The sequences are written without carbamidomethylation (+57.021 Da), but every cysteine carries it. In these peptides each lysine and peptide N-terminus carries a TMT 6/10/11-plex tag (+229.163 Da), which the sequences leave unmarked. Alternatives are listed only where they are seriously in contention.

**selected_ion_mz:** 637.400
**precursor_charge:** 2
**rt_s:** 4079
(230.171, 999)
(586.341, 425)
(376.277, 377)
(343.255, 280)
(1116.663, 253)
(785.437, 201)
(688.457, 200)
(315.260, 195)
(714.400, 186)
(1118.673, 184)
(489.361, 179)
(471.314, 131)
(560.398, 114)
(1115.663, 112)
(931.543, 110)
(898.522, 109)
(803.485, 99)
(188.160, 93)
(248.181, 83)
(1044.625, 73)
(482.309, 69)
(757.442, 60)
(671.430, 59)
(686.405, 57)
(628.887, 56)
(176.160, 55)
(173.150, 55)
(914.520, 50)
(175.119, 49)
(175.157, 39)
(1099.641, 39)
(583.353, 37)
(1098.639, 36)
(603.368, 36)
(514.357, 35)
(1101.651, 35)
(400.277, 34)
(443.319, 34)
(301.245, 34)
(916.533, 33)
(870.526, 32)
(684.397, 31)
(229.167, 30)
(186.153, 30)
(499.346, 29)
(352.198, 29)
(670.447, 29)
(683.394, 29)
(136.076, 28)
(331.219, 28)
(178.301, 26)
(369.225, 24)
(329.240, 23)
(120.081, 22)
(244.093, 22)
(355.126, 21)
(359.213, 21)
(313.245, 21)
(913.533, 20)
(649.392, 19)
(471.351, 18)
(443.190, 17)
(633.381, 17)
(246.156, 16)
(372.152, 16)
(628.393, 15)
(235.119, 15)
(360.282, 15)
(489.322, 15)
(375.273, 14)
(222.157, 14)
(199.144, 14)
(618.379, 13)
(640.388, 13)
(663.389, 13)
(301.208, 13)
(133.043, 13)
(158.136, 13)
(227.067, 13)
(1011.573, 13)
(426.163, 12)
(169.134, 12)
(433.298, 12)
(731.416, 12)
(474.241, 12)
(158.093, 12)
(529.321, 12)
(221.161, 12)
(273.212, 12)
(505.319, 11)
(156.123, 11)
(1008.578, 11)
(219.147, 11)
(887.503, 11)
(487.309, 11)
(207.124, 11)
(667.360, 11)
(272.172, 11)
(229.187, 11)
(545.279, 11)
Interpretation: LQDQALK (very high)
Mods: only the fixed ones
Molecular formula: C51[13C]8H102N12[15N]2O16
Cleavages seen: 6 of 6
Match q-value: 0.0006
Protein: Septin-4 (Septin4, P28661)
Protein positions: 333-339
Taxon: Mus musculus
Precursor neutral mass: 1272.785 Da
Residues whose order the peaks leave open: none
Ions assigned: 376.277 = y1 | 489.361 = y2 | 560.398 = y3 | 688.457 = y4 | 803.485 = y5 | 931.543 = y6 | 343.255 = b1 | 471.314 = b2 | 586.341 = b3 | 714.400 = b4 | 785.437 = b5 | 898.522 = b6 | 471.351 = y2-H2O | 670.447 = y4-H2O | 671.430 = y4-NH3 | 913.533 = y6-H2O | 914.520 = y6-NH3 | 315.260 = a1 | 443.319 = a2 | 686.405 = a4 | 757.442 = a5 | 870.526 = a6 | 628.393 = prec-H2O++ | 628.887 = prec-NH3++ | 244.093 = int(QD) | 372.152 = int(QDQ) | 443.190 = int(QDQA) | 230.171 = whole tag

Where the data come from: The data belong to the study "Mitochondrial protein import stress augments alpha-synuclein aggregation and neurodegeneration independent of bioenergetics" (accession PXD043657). Sampled organism(s): Mus musculus. Recorded for this sample: material: spinal cord, Triton X-100 insoluble fraction; extract: 0.5% Triton X-100 insoluble fraction. Cleaved with trypsin. The instrument in this experiment was Orbitrap Fusion Lumos.